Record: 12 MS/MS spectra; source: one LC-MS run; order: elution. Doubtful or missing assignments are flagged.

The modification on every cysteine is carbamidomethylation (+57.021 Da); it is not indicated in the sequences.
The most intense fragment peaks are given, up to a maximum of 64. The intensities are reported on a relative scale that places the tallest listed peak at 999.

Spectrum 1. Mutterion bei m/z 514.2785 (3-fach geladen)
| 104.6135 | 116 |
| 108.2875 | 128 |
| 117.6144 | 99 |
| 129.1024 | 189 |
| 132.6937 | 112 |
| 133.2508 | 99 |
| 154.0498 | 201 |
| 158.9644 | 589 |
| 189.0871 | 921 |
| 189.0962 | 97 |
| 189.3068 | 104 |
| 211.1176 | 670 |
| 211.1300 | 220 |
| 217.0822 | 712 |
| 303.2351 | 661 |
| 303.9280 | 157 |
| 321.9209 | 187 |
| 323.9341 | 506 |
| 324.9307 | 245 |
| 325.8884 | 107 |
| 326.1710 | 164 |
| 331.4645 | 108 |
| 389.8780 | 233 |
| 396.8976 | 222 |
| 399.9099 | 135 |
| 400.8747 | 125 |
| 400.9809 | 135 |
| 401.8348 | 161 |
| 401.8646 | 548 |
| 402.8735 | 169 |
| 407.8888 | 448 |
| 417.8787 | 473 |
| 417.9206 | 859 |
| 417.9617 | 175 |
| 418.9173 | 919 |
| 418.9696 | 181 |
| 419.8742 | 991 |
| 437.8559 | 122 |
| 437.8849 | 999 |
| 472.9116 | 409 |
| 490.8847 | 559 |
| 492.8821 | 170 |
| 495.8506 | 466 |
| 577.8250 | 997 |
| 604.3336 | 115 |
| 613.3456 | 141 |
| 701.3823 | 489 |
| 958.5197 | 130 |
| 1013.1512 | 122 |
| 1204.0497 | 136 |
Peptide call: SEVAPVEKPAPTTSK - highly likely, 90%
Explained peaks: 129.1024 [y1-H2O]; 189.0871 [a2]; 217.0822 [b2]; 326.1710 [int PVE]; 577.8250 [y11++]; 604.3336 [y6]; 613.3456 [y12++]; 701.3823 [y7]; 958.5197 [y9]

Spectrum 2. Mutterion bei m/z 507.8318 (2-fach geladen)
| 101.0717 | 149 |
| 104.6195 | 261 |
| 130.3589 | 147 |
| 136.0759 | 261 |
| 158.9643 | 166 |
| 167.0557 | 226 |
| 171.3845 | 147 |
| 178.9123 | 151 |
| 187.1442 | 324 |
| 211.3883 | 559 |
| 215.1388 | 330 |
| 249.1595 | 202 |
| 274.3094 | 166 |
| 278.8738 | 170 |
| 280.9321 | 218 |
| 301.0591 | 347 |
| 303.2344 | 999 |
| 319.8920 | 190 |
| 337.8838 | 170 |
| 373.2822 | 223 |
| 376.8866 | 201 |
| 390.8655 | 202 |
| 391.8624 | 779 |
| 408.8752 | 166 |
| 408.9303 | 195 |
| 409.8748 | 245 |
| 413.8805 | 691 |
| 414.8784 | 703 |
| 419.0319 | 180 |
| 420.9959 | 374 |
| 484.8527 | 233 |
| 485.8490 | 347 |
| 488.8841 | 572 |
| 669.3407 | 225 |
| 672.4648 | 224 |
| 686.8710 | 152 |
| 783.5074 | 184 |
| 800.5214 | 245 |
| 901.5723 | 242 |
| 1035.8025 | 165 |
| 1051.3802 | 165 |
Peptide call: ITQLSVLLK - highly likely, 90%
Explained peaks: 101.0717 [Q immonium]; 187.1442 [a2]; 215.1388 [b2]; 373.2822 [y3]; 672.4648 [y6]; 800.5214 [y7]; 901.5723 [y8]

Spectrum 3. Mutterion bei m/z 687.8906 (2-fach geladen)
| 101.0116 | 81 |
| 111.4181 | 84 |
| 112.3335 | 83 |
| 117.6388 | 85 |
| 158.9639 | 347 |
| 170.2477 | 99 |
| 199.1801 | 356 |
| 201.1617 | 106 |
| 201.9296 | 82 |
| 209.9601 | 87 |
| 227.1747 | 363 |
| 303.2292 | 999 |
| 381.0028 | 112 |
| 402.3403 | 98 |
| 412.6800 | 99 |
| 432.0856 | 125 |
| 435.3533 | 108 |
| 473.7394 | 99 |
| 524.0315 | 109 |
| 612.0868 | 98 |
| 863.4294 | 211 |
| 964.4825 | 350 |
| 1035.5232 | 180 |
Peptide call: LLLATGSNPLGYR - highly likely, 90%
Explained peaks: 199.1801 [a2]; 227.1747 [b2]; 473.7394 [y9-H2O++]; 863.4294 [y8]; 964.4825 [y9]; 1035.5232 [y10]

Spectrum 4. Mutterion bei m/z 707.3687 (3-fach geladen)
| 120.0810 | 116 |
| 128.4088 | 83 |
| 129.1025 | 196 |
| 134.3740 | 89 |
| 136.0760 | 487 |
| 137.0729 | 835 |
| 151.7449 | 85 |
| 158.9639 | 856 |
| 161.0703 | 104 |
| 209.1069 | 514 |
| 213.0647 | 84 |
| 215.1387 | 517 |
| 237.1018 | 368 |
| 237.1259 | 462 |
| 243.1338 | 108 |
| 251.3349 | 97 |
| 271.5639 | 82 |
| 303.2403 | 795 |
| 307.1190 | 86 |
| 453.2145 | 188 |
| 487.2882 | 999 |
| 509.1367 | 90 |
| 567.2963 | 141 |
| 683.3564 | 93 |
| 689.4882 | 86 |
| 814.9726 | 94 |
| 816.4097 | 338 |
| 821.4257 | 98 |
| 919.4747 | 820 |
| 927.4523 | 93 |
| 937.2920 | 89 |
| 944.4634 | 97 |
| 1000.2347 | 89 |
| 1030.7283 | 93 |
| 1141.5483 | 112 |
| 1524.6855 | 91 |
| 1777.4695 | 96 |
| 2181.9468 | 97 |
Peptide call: EIIIKPGDFYQDVDPGSVK - about even, 60%; alternatively another sequence or form - about even, 40%
Explained peaks: 120.0810 [F immonium]; 129.1025 [y1-H2O]; 136.0760 [Y immonium]; 215.1387 [a2]; 243.1338 [b2]; 487.2882 [y5]; 816.4097 [y8]; 927.4523 [y9-NH3]; 944.4634 [y9]

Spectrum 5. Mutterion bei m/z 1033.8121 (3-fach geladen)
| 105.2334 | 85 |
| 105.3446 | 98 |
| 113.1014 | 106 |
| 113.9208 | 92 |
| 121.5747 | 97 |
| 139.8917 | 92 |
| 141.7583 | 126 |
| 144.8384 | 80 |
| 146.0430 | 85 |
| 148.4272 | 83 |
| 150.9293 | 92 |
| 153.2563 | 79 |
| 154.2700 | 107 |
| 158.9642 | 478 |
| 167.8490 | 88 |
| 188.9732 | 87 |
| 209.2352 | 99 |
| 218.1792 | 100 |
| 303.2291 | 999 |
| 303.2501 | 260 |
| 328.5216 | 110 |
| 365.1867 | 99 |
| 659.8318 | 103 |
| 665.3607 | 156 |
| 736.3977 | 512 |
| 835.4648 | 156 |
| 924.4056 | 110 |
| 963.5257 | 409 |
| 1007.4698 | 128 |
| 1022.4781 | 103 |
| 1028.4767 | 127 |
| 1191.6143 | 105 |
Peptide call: QELM[Oxidation]TEYQAHETDTGSADLQVAFLTER - about even, 60%; alternatively another sequence or form - about even, 40%
Explained peaks: 665.3607 [y5]; 736.3977 [y6]; 835.4648 [y7]; 963.5257 [y8]; 1022.4781 [y19-NH3++]

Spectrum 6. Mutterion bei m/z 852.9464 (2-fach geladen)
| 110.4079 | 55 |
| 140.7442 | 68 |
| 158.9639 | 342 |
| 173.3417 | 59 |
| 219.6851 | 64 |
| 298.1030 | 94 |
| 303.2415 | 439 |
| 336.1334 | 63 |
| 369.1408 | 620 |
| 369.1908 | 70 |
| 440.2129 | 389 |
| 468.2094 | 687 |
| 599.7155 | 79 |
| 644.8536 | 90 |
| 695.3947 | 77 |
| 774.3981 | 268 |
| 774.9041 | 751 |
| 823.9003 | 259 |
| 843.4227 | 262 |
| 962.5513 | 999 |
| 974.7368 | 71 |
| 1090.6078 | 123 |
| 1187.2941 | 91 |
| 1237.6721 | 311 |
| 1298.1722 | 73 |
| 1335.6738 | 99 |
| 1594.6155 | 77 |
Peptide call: [Gln->pyro-Glu]-QGEAVFQPGLLAQAHR - highly likely, 90%
Explained peaks: 298.1030 [b3]; 369.1408 [b4]; 440.2129 [a5]; 468.2094 [b5]; 695.3947 [y6]; 962.5513 [y9]; 1090.6078 [y10]; 1237.6721 [y11]

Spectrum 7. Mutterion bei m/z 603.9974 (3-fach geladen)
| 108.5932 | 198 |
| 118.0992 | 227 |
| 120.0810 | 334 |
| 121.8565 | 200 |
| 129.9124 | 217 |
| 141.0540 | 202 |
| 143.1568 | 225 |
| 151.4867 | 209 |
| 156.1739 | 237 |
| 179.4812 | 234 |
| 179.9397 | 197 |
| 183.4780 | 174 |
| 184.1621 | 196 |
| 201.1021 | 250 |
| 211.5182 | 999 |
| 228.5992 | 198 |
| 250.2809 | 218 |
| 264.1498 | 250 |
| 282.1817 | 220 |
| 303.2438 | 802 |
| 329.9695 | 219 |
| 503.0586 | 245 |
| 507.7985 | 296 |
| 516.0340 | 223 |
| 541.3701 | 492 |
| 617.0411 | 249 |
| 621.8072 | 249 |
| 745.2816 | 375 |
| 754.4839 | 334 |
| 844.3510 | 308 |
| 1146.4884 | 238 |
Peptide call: NPEM[Oxidation]QEVVINVPLAIK - highly likely, 90%
Explained peaks: 541.3701 [y5]; 745.2816 [b6]; 754.4839 [y7]; 844.3510 [b7]

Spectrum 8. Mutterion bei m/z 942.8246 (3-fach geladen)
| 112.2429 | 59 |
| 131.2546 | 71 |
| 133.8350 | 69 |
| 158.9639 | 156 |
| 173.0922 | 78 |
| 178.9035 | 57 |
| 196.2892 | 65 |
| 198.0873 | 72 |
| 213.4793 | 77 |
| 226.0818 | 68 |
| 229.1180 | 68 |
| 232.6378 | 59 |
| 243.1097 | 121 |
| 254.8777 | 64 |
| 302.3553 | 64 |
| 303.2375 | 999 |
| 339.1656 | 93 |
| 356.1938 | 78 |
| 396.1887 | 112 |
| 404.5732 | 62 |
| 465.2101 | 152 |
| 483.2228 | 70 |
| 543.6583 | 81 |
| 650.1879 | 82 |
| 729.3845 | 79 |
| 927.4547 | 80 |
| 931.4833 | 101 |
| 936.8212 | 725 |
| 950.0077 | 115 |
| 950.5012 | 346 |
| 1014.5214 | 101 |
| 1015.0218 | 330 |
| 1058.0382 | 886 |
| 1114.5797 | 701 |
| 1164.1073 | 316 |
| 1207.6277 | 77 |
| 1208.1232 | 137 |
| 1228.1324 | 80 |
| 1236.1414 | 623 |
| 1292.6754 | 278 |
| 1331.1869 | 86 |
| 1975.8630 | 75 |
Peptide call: QNLGSVLSEQELAELGLTRPETSAQR - highly likely, 90%
Explained peaks: 226.0818 [b2-NH3]; 243.1097 [b2]; 339.1656 [b3-NH3]; 356.1938 [b3]; 396.1887 [b4-NH3]; 483.2228 [b5-NH3]; 729.3845 [y13++]; 927.4547 [y8-NH3]; 936.8212 [parent-H2O+++]; 950.0077 [y17++]; 1014.5214 [y18++]; 1058.0382 [y19++]; 1114.5797 [y20++]; 1164.1073 [y21++]; 1207.6277 [y22++]; 1208.1232 [y22++ 13C]; 1236.1414 [y23++]; 1292.6754 [y24++]

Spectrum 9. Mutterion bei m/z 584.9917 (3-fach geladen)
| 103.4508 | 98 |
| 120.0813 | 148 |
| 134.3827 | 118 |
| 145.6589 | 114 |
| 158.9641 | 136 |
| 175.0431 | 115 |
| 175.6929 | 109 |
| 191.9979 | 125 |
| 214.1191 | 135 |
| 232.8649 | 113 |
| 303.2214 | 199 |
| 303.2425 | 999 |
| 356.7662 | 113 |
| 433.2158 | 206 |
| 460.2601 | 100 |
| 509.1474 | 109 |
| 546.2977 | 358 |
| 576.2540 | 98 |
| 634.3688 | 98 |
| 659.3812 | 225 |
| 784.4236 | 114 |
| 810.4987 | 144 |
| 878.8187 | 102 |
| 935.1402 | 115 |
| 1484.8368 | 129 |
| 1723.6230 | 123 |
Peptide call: VNPETGNGIVLLLSGNR - highly likely, 90%
Explained peaks: 214.1191 [b2]; 433.2158 [y4]; 546.2977 [y5]; 659.3812 [y6]

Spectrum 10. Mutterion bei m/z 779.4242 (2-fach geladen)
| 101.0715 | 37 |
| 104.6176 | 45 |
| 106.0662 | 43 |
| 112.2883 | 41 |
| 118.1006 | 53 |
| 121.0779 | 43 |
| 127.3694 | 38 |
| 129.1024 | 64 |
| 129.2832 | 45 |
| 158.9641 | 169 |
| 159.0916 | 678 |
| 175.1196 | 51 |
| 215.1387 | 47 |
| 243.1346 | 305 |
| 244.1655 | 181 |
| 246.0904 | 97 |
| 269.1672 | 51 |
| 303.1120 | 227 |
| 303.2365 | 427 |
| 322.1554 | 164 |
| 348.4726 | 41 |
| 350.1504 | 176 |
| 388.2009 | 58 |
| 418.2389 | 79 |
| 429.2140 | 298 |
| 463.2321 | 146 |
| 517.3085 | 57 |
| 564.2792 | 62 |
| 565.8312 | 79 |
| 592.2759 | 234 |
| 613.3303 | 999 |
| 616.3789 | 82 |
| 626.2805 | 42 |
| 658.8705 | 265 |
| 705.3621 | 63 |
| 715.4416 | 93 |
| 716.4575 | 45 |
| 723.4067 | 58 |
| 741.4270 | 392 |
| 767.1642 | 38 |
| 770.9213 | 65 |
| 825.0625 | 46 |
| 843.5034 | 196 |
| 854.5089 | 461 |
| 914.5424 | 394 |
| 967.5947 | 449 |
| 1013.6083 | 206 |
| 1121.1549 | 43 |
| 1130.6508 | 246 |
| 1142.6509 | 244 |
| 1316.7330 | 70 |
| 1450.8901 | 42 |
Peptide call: MNGLEVAQVVVGSVR - almost certain, 99%
Explained peaks: 101.0715 [Q immonium]; 175.1196 [y1]; 246.0904 [b2]; 303.1120 [b3]; 418.2389 [y4]; 517.3085 [y5]; 616.3789 [y6]; 715.4416 [y7]; 843.5034 [y8]; 914.5424 [y9]; 1013.6083 [y10]; 1142.6509 [y11]

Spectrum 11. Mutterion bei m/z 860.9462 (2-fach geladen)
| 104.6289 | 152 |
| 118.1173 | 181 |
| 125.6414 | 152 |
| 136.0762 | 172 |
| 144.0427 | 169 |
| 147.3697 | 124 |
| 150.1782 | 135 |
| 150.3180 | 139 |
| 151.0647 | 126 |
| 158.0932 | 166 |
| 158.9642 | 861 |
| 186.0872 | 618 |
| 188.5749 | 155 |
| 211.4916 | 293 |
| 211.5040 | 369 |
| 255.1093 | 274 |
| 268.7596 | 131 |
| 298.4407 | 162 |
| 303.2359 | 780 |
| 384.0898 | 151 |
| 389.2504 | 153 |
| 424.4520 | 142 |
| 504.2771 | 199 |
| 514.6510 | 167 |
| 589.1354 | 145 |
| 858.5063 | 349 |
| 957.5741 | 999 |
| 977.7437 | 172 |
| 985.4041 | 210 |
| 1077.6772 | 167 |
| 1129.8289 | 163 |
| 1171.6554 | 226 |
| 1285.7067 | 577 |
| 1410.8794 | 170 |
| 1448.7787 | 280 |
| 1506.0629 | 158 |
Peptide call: NASYNDVVQLLDTLR - almost certain, 99%
Explained peaks: 136.0762 [Y immonium]; 158.0932 [a2]; 186.0872 [b2]; 255.1093 [b3-H2O]; 389.2504 [y3]; 504.2771 [y4]; 858.5063 [y7]; 957.5741 [y8]; 1171.6554 [y10]; 1285.7067 [y11]; 1448.7787 [y12]

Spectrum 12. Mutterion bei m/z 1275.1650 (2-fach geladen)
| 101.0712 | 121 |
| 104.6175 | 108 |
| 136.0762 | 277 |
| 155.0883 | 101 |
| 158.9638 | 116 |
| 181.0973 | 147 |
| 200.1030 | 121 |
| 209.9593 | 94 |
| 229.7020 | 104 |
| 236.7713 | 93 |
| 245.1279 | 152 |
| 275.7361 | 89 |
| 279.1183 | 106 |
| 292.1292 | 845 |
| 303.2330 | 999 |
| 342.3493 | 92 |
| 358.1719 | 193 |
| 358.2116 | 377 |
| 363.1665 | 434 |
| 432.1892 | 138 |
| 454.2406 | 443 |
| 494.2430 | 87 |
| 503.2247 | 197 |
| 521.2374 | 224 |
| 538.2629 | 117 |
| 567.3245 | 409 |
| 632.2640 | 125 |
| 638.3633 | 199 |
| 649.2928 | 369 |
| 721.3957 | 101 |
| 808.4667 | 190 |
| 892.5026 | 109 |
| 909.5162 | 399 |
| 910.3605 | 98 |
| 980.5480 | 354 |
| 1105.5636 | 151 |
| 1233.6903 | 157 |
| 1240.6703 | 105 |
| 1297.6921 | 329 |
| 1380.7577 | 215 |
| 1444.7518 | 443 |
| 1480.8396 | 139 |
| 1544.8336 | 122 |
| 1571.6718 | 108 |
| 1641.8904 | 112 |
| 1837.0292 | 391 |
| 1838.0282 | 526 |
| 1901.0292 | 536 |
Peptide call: YQASAQPFLVFGM[Oxidation]LATGLALGHAGI - almost certain, 99%
Explained peaks: 101.0712 [Q immonium]; 136.0762 [Y immonium]; 200.1030 [int QA]; 245.1279 [int PF]; 292.1292 [b2]; 358.1719 [int QASA]; 358.2116 [int PFL]; 363.1665 [b3]; 432.1892 [b4-H2O]; 454.2406 [y5]; 503.2247 [b5-H2O]; 521.2374 [b5]; 567.3245 [y6]; 632.2640 [b6-NH3]; 638.3633 [y7]; 649.2928 [b6]; 808.4667 [y9]; 909.5162 [y10]; 980.5480 [y11]; 1105.5636 [b10]; 1233.6903 [y14-CH4SO]; 1240.6703 [y13]; 1297.6921 [y14]; 1380.7577 [y15-CH4SO]; 1444.7518 [y15]; 1837.0292 [y19-CH4SO]; 1838.0282 [y19-CH4SO 13C]; 1901.0292 [y19]

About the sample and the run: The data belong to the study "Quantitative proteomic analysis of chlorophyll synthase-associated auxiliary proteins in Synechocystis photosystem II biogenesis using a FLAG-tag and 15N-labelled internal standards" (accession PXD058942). Species of origin: Synechocystis sp. PCC 6803. Sample conditions: strain: FLAG-ChlG/ΔchlG/ΔhliC; genotype: FLAG-tagged ChlG, chlG deletion, hliC knockout; material: thylakoid membranes; treatment: high light (300 µmol photons m-2 s-1); time: 2 h high light; medium: BG11; extract: anti-FLAG pulldown of FLAG-ChlG complexes. Proteolysis was carried out with trypsin. Recorded on Q Exactive HF.